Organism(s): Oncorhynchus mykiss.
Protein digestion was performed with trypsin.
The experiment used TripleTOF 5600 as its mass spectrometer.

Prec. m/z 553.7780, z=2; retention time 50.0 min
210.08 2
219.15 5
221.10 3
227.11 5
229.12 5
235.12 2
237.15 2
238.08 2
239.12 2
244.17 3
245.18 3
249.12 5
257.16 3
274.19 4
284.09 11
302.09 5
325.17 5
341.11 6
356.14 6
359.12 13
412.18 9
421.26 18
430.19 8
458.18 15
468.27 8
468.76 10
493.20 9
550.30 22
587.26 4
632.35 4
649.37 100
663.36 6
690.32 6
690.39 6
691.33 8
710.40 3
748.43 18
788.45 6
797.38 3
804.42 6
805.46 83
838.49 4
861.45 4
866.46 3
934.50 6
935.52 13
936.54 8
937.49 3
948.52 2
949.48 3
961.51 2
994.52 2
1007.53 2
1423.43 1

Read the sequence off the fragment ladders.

The 2+ precursor at m/z 553.7780 corresponds to a neutral mass of 1105.541 Da.

y ladder as read from the C-terminus, with water plus a proton (19.018) as the base:
y2 274.19: +255.17 = maybe R + V; order not shown
y3 421.26: +147.07 = F
y4 550.30: +129.04 = E
y5 649.37: +99.07 = V
y6 748.43: +99.06 = V
y7 805.46: +57.03 = G
y8 934.50: +129.04 = E
Taking the last y ion from MH+ leaves 172.05 = maybe D + G; order not shown

We read the b series from the N-terminus, starting from a proton (1.007):
b 302.09: +301.08 = an unread stretch
b 359.12: +57.03 = G
b 458.18: +99.06 = V

From these steps alone: <172.05>EGVVEF<255.17>.

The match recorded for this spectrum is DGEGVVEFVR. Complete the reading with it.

DG weighs 172.048, for the gap of 172.05.
VR weighs 255.170, for the gap of 255.17.
Whole peptide: calculated 1105.540 Da, measured 1105.541.

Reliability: 99%
Ions assigned: y2 = 274.19, y3 = 421.26, y4 = 550.30, y5 = 649.37, y6 = 748.43, y7 = 805.46, y8 = 934.50, b3 = 302.09, b4 = 359.12, b5 = 458.18, y2-NH3 = 257.16, y5-NH3 = 632.35, b3-H2O = 284.09, b4-H2O = 341.11, a5 = 430.19